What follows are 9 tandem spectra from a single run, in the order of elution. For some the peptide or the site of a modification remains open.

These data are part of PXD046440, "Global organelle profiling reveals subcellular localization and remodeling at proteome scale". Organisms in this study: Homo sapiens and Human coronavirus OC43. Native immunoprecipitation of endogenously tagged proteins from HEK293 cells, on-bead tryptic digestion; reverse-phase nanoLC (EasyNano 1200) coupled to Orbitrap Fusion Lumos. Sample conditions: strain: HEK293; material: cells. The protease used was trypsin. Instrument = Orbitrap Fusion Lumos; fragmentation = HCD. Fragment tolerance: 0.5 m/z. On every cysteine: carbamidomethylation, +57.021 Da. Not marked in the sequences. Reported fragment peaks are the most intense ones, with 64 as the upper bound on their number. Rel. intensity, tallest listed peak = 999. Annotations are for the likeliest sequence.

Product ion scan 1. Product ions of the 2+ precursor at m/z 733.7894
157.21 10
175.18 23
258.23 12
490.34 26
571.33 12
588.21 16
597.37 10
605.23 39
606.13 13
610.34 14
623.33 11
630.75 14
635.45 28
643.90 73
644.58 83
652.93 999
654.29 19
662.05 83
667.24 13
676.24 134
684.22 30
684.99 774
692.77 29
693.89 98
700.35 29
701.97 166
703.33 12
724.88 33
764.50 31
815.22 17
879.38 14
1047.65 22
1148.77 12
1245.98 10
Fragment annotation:
684.99 → precursor-H3PO4++
605.23 → b5-H3PO4
724.88 → precursor-H2O++
764.50 → y6
635.45 → y5
490.34 → b4-H3PO4
175.18 → y1
1047.65 → b9-H3PO4
606.13 → b5-H3PO4 isotope
703.33 → b5
258.23 → b2
Best hit: RTYS[Phospho]DEANQM[Oxidation]R (prob. 75%); RT[Phospho]YSDEANQM[Oxidation]R (prob. 15%)
Localization is not certain.

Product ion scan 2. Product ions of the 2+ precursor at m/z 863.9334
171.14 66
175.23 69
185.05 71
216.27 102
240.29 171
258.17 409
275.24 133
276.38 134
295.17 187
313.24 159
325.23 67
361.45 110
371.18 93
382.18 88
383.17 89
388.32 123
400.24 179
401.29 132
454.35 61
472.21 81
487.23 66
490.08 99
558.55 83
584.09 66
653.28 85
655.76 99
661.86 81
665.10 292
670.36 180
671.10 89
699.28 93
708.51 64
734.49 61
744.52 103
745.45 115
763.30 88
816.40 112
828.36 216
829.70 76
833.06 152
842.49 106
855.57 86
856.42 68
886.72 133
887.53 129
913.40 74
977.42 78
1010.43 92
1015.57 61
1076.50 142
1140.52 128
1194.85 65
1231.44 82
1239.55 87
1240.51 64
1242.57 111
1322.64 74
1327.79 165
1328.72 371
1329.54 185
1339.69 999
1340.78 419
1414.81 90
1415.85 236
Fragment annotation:
1339.69 → b14
1340.78 → b14 isotope
258.17 → y3-NH3
295.17 → b3-H2O
400.24 → b4
1327.79 → y14
313.24 → b3
275.24 → y3
388.32 → y4
744.52 → y8
1414.81 → y15
383.17 → b4-NH3
382.18 → b4-H2O
558.55 → y6
1322.64 → b14-NH3
185.05 → b2
1015.57 → y11
Best hit: PSQSPSQEAAGEAVLGAK (prob. 99%)

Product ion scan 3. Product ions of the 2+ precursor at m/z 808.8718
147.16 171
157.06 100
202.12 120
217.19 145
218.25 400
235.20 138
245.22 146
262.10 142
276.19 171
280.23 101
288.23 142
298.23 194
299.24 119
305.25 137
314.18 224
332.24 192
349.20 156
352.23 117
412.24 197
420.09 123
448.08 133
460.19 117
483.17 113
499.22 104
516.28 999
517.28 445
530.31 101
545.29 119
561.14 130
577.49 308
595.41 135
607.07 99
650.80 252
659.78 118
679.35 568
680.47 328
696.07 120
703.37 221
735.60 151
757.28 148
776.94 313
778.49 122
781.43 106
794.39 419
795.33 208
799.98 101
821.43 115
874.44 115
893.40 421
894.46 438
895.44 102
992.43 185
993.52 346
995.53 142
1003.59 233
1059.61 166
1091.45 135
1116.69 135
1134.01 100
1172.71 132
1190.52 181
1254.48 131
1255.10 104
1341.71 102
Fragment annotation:
894.46 → y8
218.25 → y2
993.52 → y9
147.16 → y1
276.19 → b3
288.23 → y3-NH3
305.25 → y3
1254.48 → y12
420.09 → b5 or y4
1341.71 → y13
895.44 → y8 isotope
799.98 → precursor-H2O++
Best hit: AGFSGGM[Oxidation]VVDYPN[Deamidated]SAK (prob. 45%); AGFSGGM[Oxidation]VVDYPNSAK isolated at M+1 (prob. 35%)
Deamidation and a 13C precursor both add about 1 Da.

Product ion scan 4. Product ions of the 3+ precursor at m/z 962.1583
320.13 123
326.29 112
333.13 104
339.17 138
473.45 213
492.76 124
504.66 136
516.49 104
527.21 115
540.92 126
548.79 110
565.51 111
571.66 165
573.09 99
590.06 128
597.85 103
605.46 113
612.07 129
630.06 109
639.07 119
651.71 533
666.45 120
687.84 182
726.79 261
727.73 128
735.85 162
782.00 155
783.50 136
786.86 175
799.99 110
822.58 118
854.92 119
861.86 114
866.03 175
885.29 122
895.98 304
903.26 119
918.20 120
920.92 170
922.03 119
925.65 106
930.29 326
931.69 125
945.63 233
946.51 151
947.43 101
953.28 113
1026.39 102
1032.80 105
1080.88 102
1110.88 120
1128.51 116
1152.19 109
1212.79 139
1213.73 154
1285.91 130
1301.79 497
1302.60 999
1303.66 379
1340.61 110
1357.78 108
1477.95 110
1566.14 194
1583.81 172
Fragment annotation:
651.71 → y13++
1301.79 → y13
945.63 → y9
473.45 → y9++
1583.81 → b16
735.85 → b15++
1213.73 → b12
946.51 → y9 isotope
783.50 → b16-H2O++
918.20 → b19-H2O++
1032.80 → y10
Best hit: KQ[Deamidated]EGPATQVDSAVGTLPATSPQSTSVQAK (prob. 25%); KQEGPATQ[Deamidated]VDSAVGTLPATSPQSTSVQAK (prob. 20%); KQEGPATQVDSAVGTLPATSPQSTSVQAK isolated at M+1 (prob. 20%)

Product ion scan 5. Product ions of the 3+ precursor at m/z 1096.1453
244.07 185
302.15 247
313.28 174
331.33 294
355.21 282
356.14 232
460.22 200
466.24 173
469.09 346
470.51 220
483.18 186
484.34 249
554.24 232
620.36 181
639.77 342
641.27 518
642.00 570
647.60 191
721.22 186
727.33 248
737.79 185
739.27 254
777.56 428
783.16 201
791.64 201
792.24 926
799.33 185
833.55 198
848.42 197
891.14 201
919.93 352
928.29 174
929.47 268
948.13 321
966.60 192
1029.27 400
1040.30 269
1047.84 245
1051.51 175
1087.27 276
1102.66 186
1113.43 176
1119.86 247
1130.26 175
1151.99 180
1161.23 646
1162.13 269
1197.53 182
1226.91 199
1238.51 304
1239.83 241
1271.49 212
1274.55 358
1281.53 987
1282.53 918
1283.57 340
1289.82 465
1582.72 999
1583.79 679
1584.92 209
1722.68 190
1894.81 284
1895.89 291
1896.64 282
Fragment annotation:
642.00 → y10++
1274.55 → y23++
919.93 → y16++
639.77 → b12++
948.13 → y17++
331.33 → b4
929.47 → b19++
739.27 → b7
554.24 → y4
460.22 → b5-H2O
721.22 → b7-H2O
244.07 → b3
620.36 → b6-H2O
1113.43 → y20++
1051.51 → b21++
313.28 → b4-H2O
Best hit: GADSFCTPEPESLGPGTPGFPEQ[Deamidated]EEDELHR (prob. 30%)

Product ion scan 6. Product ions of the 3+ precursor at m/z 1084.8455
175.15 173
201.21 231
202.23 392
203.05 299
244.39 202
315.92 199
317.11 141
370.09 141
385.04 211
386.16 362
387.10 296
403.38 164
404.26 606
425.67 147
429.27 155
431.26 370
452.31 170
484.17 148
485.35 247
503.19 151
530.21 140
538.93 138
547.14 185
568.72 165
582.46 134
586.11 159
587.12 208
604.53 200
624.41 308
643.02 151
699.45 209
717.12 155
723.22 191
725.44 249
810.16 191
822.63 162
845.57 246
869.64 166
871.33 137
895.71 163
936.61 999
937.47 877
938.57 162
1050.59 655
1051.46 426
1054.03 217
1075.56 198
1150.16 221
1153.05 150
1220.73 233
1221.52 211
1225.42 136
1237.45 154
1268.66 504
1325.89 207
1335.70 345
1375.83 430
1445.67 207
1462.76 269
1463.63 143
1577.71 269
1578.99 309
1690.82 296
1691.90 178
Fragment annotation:
404.26 → b4
1268.66 → y24++
1375.83 → y26++
202.23 → b2
386.16 → b4-H2O
1335.70 → y13
1578.99 → y15
624.41 → y6
1462.76 → b14
725.44 → y7
485.35 → b5-H2O
699.45 → b7-H2O
1445.67 → b14-NH3 or y14-H2O
175.15 → y1
895.71 → b17++
503.19 → b5
1225.42 → y23++
Best hit: SNSDVTISDIDAEDVLDQNAVNPN[Deamidated]TGAALHR (prob. 45%); SNSDVTISDIDAEDVLDQNAVN[Deamidated]PNTGAALHR (prob. 25%); SNSDVTISDIDAEDVLDQN[Deamidated]AVNPNTGAALHR (prob. 20%)
Localization is not certain.

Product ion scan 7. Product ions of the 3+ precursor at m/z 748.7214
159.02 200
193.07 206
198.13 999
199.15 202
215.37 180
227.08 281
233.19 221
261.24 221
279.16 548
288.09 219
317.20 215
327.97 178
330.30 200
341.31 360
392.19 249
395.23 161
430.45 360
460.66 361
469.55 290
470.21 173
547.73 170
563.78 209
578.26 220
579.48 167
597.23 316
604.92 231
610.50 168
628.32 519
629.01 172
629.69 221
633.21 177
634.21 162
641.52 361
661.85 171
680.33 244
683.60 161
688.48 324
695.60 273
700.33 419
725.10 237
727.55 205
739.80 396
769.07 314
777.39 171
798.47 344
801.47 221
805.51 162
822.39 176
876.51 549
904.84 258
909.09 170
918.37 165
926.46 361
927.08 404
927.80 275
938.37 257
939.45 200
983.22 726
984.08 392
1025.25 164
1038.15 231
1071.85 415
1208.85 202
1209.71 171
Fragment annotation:
983.22 → y18++
279.16 → b2
628.32 → y6
1071.85 → y10
926.46 → y17++
430.45 → y4
798.47 → y8
392.19 → b3
680.33 → a6
604.92 → y11++
317.20 → y3
727.55 → y7
1208.85 → y11
159.02 → immonium W
661.85 → y12++
1209.71 → y11 isotope
610.50 → y6-H2O
Best hit: M[Oxidation]MITSQDVLHSWAVPTLGLK isolated at M+1 (prob. 65%); MM[Oxidation]ITSQ[Deamidated]DVLHSWAVPTLGLK (prob. 10%); M[Oxidation]MITSQ[Deamidated]DVLHSWAVPTLGLK (prob. 10%)

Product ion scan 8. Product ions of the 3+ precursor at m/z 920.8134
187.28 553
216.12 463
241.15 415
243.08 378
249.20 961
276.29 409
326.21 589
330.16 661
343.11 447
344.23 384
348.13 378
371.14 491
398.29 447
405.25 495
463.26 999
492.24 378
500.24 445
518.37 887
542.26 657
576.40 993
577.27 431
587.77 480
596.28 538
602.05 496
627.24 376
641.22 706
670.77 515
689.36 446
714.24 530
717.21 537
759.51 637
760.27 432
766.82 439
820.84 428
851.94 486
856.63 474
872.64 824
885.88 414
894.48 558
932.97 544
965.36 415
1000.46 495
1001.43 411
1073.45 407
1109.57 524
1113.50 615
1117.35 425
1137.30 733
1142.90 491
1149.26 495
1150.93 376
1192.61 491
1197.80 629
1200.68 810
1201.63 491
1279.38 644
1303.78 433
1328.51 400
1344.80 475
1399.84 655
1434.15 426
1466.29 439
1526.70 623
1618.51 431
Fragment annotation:
463.26 → b4
576.40 → b5
249.20 → a2
518.37 → y4
872.64 → y7
1200.68 → y10
759.51 → y6
405.25 → y3
1149.26 → y20++
1201.63 → y10 isotope
1344.80 → b12
577.27 → b5 isotope
276.29 → y2
Best hit: YLADLPTLDDVQSQSLQLQILEEK isolated at M+1 (prob. 80%)

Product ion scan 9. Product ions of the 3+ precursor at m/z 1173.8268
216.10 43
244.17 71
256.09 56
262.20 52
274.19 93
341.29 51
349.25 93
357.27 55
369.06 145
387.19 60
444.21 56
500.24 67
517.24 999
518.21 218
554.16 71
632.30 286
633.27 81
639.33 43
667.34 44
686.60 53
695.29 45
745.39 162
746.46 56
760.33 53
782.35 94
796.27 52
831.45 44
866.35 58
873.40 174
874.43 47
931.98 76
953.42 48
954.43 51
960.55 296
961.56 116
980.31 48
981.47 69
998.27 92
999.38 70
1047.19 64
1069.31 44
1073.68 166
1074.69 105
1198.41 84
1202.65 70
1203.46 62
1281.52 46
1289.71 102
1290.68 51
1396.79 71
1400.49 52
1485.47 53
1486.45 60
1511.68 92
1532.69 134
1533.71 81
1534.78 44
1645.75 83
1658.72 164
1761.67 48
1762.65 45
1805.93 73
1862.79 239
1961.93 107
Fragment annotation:
517.24 → y5
960.55 → y9
632.30 → y6
518.21 → y5 isotope
873.40 → y8
1073.68 → y10
745.39 → y7
1532.69 → y14
961.56 → y9 isotope
1074.69 → y10 isotope
1289.71 → y12
782.35 → b7
349.25 → y3
998.27 → b9
1198.41 → b11
1645.75 → y15
1533.71 → y14 isotope
633.27 → y6 isotope
554.16 → b5
244.17 → y2-H2O
1202.65 → y11
999.38 → b9 isotope
500.24 → y5-NH3
1203.46 → y11 isotope
1486.45 → b14 isotope
746.46 → y7 isotope
1485.47 → b14
262.20 → y2
1290.68 → y12 isotope
341.29 → b4-H3PO4
980.31 → b9-H2O
1761.67 → b16
874.43 → y8 isotope
1762.65 → b16 isotope
667.34 → b6
1069.31 → b10
639.33 → a6
Best hit: S[Phospho]PSSDLDTDAEGDDFELLDQSELSQLDPASSR (prob. 65%); SPS[Phospho]SDLDTDAEGDDFELLDQSELSQLDPASSR (prob. 15%); SPSS[Phospho]DLDTDAEGDDFELLDQSELSQLDPASSR (prob. 15%)
Localization is not certain.